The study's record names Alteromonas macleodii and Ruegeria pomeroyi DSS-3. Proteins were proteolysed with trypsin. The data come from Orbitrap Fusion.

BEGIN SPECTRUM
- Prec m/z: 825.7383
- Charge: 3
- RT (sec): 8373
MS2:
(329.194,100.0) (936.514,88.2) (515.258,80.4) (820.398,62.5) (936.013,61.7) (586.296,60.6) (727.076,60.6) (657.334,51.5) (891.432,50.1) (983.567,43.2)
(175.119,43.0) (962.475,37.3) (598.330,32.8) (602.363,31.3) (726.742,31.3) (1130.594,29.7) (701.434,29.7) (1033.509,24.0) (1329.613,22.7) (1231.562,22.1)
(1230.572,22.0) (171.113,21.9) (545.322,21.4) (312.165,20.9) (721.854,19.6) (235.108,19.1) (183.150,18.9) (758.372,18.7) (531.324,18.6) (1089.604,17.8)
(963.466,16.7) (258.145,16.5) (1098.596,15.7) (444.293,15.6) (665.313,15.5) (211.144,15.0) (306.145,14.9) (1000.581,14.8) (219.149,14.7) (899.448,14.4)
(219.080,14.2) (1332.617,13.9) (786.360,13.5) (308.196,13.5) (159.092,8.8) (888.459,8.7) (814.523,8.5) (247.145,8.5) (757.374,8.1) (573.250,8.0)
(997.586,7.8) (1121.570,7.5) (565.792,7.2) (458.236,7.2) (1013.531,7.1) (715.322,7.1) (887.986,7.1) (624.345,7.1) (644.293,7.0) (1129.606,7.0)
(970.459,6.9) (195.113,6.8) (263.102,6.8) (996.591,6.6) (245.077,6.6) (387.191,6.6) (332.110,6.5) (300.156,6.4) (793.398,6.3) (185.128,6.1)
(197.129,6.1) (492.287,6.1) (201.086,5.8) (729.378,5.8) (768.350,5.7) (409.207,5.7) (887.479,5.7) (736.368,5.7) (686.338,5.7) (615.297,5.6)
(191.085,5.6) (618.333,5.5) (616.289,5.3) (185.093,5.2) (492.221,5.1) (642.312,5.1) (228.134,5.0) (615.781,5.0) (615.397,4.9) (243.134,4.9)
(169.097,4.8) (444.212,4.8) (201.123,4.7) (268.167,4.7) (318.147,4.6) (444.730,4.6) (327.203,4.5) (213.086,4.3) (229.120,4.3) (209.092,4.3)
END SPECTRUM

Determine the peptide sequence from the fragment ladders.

Taking the precursor at m/z 825.7383 with its charge of 3+, we get a neutral mass of 2474.193 Da.

y series | from C-terminus | start H2O + H+ (19.018):
y1 175.119: +156.101 = R
y3 329.194: +154.075 = possibly G + P (order not shown)
y4 458.236: +129.042 = E
y5 515.258: +57.022 = G
y6 586.296: +71.038 = A
y7 657.334: +71.038 = A
y8 820.398: +163.064 = Y
y9 891.432: +71.034 = A
y10 962.475: +71.043 = A
y11 1033.509: +71.034 = A
Last y ion to MH+: 1441.69 = an unread stretch

We read the b series from the N-terminus, starting from a proton (1.007):
b? 258.145: +257.138 = possibly E + K, or R + T (order not shown)
b? 387.191: +129.046 = E
b? 444.212: +57.021 = G
b? 573.250: +129.038 = E
b? 644.293: +71.043 = A
b? 715.322: +71.029 = A
b? 786.360: +71.038 = A
b? 899.448: +113.088 = L/I
b? 1329.613: +430.165 = an unread stretch

Joining the ladders at b 1329.613 and y 1033.509: 113.09 = L/I

That gives <gap 257.138>EGEAAAL<gap 430.165>LAAAYAAGE<gap 154.075>R; these steps do not settle the rest. Read L as L or I.

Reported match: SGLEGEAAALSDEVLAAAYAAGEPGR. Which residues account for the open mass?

257.138: SGL, 257.138 by calculation
430.165: SDEV, 430.170 by calculation
154.075: PG, 154.074 by calculation
Peptide mass: 2474.193 Da (calculated).

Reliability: 99%
Peak labels: [(175.119, "y1+"), (329.194, "y3+"), (458.236, "y4+"), (515.258, "y5+"), (586.296, "y6+"), (657.334, "y7+"), (820.398, "y8+"), (891.432, "y9+"), (962.475, "y10+"), (1033.509, "y11+"), (258.145, "b3+"), (387.191, "b4+"), (444.212, "b5+"), (573.250, "b6+"), (644.293, "b7+"), (715.322, "b8+"), (786.360, "b9+"), (899.448, "b10+"), (1329.613, "b14+"), (312.165, "y3-NH3+"), (736.368, "y15-H2O++"), (768.350, "b9-H2O+"), (758.372, "a9+"), (306.145, "int. AAY"), (327.203, "int. AAAL"), (332.110, "int. SDE")]
Another precursor seems to contribute: VAEPPLPPILAGSHDPLLDWALR, 3+, precursor 826.46. Ions: b2+ 171.113, b3+ 300.156, y4+ 545.322, y8+ 983.567, y9+ 1098.596